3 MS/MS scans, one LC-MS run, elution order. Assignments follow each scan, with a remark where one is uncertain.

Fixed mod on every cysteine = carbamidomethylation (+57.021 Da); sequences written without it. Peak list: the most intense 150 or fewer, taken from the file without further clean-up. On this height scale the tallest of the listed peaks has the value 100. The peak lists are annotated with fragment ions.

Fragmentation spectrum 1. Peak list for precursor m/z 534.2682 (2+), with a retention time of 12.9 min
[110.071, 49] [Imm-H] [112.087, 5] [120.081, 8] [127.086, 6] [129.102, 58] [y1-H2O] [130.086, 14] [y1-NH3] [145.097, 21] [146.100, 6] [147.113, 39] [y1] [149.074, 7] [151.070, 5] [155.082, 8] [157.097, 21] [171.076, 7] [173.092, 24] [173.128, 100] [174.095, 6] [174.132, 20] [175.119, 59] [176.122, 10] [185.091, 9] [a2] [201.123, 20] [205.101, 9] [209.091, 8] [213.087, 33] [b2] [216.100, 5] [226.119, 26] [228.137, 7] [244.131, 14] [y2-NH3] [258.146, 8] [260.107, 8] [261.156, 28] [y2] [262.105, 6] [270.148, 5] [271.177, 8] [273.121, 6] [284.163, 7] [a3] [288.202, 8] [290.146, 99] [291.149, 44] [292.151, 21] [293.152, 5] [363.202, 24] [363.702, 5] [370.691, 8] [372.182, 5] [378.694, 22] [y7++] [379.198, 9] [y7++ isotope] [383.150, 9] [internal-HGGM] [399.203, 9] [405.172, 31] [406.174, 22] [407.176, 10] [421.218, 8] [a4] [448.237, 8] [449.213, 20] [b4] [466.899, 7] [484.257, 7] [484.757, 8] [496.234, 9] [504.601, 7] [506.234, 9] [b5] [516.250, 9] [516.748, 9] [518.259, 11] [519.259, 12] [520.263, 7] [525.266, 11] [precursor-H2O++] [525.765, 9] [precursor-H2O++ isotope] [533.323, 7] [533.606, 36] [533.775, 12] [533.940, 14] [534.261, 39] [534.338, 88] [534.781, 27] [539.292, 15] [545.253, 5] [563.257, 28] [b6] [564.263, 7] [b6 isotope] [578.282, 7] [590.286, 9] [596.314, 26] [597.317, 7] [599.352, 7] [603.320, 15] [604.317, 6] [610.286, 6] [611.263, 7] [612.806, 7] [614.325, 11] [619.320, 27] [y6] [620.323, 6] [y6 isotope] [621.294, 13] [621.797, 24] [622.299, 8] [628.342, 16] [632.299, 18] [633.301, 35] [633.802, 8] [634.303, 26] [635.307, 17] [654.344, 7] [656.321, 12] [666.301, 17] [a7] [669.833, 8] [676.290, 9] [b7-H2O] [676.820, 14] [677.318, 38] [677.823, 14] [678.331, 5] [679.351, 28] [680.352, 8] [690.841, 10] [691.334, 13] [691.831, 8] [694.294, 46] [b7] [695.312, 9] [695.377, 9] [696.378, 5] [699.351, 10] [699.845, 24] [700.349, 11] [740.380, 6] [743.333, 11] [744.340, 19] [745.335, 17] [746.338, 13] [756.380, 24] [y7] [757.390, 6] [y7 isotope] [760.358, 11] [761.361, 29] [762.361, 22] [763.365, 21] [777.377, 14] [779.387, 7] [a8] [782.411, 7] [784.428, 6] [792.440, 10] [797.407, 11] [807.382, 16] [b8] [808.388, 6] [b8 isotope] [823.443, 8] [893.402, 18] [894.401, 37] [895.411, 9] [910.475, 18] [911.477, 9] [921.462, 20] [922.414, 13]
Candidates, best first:
- (+26)-EGVHGGMINK, 0.80

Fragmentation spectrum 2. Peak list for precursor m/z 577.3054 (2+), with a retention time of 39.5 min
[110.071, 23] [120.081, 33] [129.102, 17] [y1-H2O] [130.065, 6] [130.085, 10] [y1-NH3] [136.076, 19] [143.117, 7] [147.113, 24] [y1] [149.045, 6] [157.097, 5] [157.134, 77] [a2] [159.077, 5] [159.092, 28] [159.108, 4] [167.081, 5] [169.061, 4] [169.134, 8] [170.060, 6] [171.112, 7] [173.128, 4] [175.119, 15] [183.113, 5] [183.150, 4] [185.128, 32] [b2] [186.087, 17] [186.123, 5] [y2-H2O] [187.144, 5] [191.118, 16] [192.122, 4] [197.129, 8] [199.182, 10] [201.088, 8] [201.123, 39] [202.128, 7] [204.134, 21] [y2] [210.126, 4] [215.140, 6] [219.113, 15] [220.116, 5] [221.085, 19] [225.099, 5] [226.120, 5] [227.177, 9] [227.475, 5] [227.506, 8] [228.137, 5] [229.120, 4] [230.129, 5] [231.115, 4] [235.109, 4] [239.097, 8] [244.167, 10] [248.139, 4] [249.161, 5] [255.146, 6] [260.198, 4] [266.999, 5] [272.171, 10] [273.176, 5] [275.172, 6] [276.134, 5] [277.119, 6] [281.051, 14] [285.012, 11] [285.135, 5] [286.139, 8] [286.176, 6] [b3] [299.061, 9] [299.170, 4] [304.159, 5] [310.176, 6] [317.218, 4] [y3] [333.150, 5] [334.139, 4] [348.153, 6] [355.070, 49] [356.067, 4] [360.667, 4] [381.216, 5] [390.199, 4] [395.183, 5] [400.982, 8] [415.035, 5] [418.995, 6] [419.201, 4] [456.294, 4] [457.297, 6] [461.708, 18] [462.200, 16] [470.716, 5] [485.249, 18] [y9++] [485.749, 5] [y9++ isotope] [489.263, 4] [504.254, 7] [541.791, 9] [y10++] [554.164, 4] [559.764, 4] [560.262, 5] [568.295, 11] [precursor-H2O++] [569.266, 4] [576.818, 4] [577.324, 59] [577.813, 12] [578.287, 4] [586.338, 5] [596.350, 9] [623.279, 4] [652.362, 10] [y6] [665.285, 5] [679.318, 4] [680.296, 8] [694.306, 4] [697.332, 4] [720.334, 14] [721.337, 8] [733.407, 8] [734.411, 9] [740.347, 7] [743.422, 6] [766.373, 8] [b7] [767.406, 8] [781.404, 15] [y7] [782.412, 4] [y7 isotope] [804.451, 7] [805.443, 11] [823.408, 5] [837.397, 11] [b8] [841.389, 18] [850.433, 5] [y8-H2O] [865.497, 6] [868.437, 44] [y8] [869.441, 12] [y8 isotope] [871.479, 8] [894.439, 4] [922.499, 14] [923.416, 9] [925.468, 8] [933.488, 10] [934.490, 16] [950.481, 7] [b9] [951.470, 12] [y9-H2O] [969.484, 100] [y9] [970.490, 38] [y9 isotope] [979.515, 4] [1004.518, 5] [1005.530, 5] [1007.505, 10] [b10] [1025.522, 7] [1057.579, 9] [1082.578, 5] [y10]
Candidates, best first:
- ALTSELEALGK and a sodium ion in place of a proton (+21.982 Da), position not fixed by the fragments, 0.90

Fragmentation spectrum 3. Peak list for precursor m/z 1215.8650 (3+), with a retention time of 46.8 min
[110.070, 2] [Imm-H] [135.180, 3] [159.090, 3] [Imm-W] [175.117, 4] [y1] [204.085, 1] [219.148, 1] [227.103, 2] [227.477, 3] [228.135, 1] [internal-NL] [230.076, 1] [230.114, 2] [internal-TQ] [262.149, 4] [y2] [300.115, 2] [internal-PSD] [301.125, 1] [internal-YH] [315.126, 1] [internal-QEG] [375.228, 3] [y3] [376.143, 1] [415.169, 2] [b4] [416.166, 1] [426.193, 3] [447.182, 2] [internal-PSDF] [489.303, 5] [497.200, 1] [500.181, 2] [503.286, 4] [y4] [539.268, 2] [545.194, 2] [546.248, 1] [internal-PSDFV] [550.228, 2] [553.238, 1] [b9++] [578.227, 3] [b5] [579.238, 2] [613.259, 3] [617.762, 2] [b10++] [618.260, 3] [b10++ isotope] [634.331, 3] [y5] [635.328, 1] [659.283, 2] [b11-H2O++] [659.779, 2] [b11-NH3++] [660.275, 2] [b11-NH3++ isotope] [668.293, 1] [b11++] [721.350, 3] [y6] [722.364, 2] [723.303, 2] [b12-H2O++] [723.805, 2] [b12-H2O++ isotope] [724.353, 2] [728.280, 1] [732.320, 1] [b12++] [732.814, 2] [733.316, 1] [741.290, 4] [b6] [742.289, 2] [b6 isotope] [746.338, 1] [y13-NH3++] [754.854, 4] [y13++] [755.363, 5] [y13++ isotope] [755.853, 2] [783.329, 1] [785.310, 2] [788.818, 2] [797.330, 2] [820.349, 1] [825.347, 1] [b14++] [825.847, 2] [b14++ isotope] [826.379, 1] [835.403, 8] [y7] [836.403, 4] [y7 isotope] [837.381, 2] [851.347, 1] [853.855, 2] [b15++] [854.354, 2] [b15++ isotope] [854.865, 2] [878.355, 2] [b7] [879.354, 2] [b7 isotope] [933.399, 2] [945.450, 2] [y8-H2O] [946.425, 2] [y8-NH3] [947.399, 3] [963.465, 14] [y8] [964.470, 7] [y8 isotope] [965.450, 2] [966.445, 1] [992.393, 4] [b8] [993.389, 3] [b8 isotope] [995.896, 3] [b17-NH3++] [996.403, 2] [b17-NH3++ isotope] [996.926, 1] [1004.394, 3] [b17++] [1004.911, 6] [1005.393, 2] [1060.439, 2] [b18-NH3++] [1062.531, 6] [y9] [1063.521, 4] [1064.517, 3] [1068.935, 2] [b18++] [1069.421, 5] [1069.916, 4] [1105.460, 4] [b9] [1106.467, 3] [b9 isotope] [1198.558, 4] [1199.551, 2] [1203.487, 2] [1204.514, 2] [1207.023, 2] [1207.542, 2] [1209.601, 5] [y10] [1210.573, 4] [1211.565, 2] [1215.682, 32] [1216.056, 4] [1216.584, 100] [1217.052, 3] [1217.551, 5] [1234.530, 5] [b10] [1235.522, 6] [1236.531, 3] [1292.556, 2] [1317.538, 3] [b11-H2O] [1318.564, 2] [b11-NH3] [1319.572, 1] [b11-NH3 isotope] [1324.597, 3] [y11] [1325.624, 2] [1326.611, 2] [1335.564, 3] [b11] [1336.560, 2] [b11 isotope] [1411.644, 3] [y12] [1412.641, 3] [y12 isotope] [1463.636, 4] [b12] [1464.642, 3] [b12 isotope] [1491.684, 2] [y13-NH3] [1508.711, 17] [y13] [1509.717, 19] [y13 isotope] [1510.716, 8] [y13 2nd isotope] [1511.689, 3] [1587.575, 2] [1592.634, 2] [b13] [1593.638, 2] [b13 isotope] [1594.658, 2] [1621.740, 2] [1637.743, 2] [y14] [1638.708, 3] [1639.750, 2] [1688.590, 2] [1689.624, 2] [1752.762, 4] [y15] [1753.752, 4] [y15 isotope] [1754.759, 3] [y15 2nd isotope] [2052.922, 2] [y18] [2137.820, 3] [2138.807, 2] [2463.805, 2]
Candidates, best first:
- GGYHYYHNLETQEGGWDEPSDFVQNSMQLSR as its M+1 isotope, 0.75
- GGYHYYHNLETQ(deam)EGGWDEPSDFVQNSMQLSR, 0.10
The extra dalton could be deamidation or an isotope peak.

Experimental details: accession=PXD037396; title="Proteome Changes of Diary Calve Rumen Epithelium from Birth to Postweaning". Biological source: Bos taurus. Conditions of this sample: strain: Holstein; material: rumen epithelium. The proteins were cleaved with trypsin. For these measurements the instrument was Q Exactive HF and fragmentation was done by HCD.